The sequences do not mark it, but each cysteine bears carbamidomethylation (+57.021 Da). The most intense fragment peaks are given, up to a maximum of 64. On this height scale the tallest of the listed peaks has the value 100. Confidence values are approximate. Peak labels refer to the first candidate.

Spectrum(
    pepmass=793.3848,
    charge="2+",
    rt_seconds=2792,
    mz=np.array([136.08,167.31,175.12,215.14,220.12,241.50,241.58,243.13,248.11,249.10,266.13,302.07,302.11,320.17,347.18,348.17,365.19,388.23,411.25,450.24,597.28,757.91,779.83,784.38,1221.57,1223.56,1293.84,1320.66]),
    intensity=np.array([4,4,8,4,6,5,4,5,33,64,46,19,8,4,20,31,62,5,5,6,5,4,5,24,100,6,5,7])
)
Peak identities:
- y(1), 175.12
- y(3), 388.23
- y(10), 1221.57
- b(2), 266.13
- b(3), 365.19
- b(2)-H2O, 248.11
- b(2)-NH3, 249.10
- b(3)-H2O, 347.18
- b(3)-NH3, 348.17
- precursor-H2O^2+, 784.38
- Y immonium, 136.08
Rank 1: QHVPVEEYTDNVR
Reliability: 90%
Calculated mass: 1584.7532 Da; Mass error: +1.1 ppm; Bond coverage: 4 of 12; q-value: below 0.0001; Residues whose order the peaks leave open: Q1-H2, P4-D10, N11-V12

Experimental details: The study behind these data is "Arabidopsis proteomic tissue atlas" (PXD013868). Sample: Arabidopsis thaliana. Conditions of this sample: strain: Columbia-0; genotype: wild type. Cleaved with trypsin. Fragmentation was carried out by HCD, with Q Exactive HF as the instrument.